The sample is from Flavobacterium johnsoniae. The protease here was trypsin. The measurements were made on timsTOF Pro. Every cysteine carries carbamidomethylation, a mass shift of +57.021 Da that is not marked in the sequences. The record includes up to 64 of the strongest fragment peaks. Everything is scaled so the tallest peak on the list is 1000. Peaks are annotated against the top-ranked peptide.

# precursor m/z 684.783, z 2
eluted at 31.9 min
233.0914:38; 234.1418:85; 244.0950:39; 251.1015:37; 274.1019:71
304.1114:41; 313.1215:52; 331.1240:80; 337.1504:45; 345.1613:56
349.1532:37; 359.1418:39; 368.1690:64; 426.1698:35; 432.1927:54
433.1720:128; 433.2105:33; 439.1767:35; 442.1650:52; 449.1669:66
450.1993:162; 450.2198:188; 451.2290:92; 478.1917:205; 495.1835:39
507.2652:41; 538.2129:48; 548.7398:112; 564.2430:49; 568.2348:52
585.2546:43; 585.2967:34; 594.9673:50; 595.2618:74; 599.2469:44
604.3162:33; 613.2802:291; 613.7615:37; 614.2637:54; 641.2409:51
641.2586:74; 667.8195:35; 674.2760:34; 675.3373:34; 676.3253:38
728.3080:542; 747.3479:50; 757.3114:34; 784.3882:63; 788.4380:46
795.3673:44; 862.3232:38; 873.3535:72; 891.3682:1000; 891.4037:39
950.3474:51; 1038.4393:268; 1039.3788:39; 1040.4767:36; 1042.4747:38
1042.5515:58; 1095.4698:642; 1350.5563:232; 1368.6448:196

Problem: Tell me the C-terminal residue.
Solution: Lysine, i.e. K.

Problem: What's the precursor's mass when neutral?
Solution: M = (m/z − 1.00728) × 2 = 1367.551 Da.

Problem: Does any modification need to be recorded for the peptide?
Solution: No modifications to list.

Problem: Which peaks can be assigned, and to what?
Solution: {"y2 +SK": 234.1418, "y4 +SE": 450.2198, "y5 +Y": 613.2802, "y6 +D": 728.3080, "y7 +Y": 891.3682, "y8 +F": 1038.4393, "y9 +G": 1095.4698, "b3 +SGE": 274.1019, "b4 +G": 331.1240, "b5 +F": 478.1917, "b6 +Y": 641.2586, "y5-18": 595.2618, "y7-18": 873.3535, "a5": 450.1993, "int. YS-18": 233.0914, "int. YS": 251.1015, "int. SES": 304.1114}

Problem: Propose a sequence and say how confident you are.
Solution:
#1 SGEGFYDYSESK (99%)

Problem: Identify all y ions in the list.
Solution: y2, y4, y5, y6, y7, y8 and y9.

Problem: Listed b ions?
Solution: b3, b4, b5 and b6.